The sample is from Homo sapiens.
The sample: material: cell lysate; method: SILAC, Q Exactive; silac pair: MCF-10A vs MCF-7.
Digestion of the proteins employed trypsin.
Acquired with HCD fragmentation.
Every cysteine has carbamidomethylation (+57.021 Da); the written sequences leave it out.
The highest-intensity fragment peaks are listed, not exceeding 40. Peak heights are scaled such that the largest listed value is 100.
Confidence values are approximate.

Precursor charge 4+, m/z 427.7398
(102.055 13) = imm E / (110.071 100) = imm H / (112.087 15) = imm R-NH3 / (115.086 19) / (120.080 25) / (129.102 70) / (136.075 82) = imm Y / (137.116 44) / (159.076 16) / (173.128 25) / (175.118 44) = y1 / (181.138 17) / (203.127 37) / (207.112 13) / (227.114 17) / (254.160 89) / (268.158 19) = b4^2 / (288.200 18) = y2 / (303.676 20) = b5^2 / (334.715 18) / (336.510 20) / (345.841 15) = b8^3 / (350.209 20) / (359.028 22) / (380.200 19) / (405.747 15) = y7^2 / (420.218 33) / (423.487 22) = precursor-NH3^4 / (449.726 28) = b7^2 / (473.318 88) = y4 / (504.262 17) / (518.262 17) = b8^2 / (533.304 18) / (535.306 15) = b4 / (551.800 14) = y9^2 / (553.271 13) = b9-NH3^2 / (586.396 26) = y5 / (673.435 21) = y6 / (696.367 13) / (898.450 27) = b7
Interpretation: LRQHAYEHSLGKLR (almost certain, 99%)
Formula: C75H122N26O20; Calculated mass: 1706.9329 Da; Matched intensity: 53%; Backbone bonds with an ion: 8 of 13; Protein match: Perilipin-3 (PLIN3, O60664)